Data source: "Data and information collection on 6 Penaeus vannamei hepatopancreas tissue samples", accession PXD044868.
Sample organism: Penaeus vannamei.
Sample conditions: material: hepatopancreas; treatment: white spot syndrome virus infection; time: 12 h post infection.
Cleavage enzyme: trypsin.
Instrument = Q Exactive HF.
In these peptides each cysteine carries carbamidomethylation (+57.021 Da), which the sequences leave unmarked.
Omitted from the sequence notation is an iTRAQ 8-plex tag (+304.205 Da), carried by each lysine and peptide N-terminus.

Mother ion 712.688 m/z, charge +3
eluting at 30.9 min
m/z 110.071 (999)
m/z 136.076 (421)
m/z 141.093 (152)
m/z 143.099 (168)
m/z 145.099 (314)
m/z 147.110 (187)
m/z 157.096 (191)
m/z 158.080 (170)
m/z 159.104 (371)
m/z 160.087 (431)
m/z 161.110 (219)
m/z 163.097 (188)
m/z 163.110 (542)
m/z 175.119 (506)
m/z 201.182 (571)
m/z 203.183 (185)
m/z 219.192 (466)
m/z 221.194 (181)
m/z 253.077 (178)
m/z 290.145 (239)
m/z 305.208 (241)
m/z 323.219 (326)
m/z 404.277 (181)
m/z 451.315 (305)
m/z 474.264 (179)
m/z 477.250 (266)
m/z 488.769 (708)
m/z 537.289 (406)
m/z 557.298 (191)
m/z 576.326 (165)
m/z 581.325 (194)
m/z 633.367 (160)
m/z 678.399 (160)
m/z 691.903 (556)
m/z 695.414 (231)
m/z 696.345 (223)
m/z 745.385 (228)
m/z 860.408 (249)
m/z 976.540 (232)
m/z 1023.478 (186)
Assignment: RGTLEDHYDVGDELGR
Reliability: highly likely
Formula: C83[13C]7H142N27[15N]O32; Monoisotopic mass: 2135.0550 Da; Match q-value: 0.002; From protein: Muscle M-line assembly protein unc-89 (C7M84_024696, A0A423U095); Location: 111-126; Protein's organism: Penaeus vannamei; Observed mass: 2135.042 Da
Matched peaks: immonium H (110.071), immonium Y (136.076), y1 (175.119), y4 (474.264), b6^2 (488.769), b7^2 (557.298), b9^2 (696.345), y7 (745.385), y8 (860.408), b6 (976.540), y9 (1023.478)